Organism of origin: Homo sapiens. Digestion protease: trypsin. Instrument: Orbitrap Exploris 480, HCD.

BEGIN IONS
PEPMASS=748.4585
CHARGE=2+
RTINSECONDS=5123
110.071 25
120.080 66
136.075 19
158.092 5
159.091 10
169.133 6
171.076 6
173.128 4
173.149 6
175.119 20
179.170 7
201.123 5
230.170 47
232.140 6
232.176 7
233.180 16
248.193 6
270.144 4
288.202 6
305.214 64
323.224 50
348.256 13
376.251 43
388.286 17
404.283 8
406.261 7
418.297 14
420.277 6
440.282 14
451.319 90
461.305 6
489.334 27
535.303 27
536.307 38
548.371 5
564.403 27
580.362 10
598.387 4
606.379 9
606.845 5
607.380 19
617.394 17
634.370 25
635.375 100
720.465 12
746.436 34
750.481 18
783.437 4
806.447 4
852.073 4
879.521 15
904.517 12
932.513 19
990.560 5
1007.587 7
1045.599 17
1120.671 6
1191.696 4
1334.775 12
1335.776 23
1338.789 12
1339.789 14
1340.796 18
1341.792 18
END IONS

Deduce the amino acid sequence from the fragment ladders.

Charge 2+ and m/z 748.4585 put the neutral mass of the precursor at 1494.902 Da.

y ladder, starting at 19.018 for water plus a proton, read from the C-terminus:
y1 451.319: +432.301 = K(+304.21)
y2 564.403: +113.084 = L/I
y3 750.481: +186.078 = W
y4 879.521: +129.040 = E
y5 1007.587: +128.066 = Q
y6 1120.671: +113.084 = L/I
From the last y ion to the intact peptide (MH+): 375.24 = A with the terminal +304.21

b ions: N-terminus first, starting mass one proton (1.007):
b1 376.251: +375.244 = A with the terminal +304.21
b2 489.334: +113.083 = L/I
b3 617.394: +128.060 = Q
b4 746.436: +129.042 = E
b5 932.513: +186.077 = W
b6 1045.599: +113.086 = L/I
(MH+ - H2O) less the final b ion: 432.30 = K(+304.21)

matched_peptide = [TMTpro]-AIQEWLK[TMTpro]; calculated_mass = 1494.906 Da. The mass differences alone cannot distinguish L from I.

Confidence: 99%
Fragment assignments:
159.091 → imm(W)
305.214 → whole tag
348.256 → a_1
376.251 → b_1
451.319 → y_1
489.334 → b_2
564.403 → y_2
617.394 → b_3
746.436 → b_4
750.481 → y_3
879.521 → y_4
904.517 → a_5
932.513 → b_5
990.560 → y_5-NH3
1007.587 → y_5
1045.599 → b_6
1120.671 → y_6